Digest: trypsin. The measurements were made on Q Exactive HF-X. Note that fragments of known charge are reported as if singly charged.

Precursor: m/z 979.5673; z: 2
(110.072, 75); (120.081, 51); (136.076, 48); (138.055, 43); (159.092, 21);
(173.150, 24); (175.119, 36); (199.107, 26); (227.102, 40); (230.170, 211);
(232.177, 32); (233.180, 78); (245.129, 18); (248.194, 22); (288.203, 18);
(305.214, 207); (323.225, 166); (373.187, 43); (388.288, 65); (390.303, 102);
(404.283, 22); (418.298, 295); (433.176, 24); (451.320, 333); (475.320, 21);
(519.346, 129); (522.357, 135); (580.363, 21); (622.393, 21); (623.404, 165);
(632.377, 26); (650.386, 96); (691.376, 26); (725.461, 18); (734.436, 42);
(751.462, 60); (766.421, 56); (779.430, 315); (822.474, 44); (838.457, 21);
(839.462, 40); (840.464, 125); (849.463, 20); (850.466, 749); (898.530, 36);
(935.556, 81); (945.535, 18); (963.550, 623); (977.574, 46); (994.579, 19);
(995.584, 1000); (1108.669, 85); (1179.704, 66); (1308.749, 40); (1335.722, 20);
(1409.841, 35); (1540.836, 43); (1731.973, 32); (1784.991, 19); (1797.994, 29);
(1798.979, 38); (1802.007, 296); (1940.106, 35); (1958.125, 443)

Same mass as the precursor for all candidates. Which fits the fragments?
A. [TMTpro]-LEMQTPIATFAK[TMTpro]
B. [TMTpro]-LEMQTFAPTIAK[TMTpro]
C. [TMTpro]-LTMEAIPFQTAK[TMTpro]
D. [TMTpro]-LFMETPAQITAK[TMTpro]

C - [TMTpro]-LTMEAIPFQTAK[TMTpro]. Number of matched b and y ions: 4 for A, 4 for B, 17 for C and 6 for D.

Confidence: confident, 99%
Annotated peaks: y1 +K[TMTpro] at 451.320 | y2 +A at 522.357 | y3 +T at 623.404 | y4 +Q at 751.462 | y5 +F at 898.530 | y6 +P at 995.584 | y7 +I at 1108.669 | y8 +A at 1179.704 | y9 +E at 1308.749 | y11 +TM at 1540.836 | b1 +[TMTpro]-L at 418.298 | b2 +T at 519.346 | b3 +M at 650.386 | b4 +E at 779.430 | b5 +A at 850.466 | b6 +I at 963.550 | b9 +PFQ at 1335.722 | y4-NH3 at 734.436 | y6-H2O at 977.574 | b3-H2O at 632.377 | b6-H2O at 945.535 | a1 at 390.303 | a3 at 622.393 | a5 at 822.474 | a6 at 935.556 | precursor at 1958.125 | PF internal at 245.129 | PFQ internal at 373.187 | TMEA internal at 433.176 | imm(F) at 120.081 | tag ion at 305.214